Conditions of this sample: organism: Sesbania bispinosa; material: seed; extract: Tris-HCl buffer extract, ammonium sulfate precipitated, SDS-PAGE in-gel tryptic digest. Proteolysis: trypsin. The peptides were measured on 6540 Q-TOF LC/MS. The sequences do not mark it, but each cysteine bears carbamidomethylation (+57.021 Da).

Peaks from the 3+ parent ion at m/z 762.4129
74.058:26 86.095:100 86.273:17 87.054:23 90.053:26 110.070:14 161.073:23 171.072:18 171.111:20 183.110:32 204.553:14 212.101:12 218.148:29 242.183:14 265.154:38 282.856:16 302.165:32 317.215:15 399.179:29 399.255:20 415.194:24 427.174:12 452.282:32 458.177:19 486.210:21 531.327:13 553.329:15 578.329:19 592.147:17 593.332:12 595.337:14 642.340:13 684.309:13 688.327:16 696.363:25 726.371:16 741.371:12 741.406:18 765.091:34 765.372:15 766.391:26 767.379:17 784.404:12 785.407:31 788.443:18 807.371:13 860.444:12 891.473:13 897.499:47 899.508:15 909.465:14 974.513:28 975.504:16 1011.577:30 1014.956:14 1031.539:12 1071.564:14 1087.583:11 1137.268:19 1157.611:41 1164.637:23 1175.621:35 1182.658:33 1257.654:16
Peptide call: KLEELGNLITSLDAGDSIVVAK, probability 90%
Mods: none; Elemental formula: C100H173N25O35; Error: -15.6 ppm; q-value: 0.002; Measured neutral mass: 2284.217 Da; Stretches of unproven order: K1-L2, E3-N7, I9-S11, D13-A14, G15-V19
Matched peaks: y1++ 74.058, imm L/I 86.095, imm N 87.054, y2 218.148, b2 242.183, int. ITS 302.165, y3 317.215, y4-NH3 399.255, b5-H2O 595.337, b7-H2O 766.391, b7-NH3 767.379, b7 784.404, y8 788.443, b8 897.499, y10 974.513, y10 13C 975.504, y11 1087.583, y12-NH3 1157.611, y13-H2O 1257.654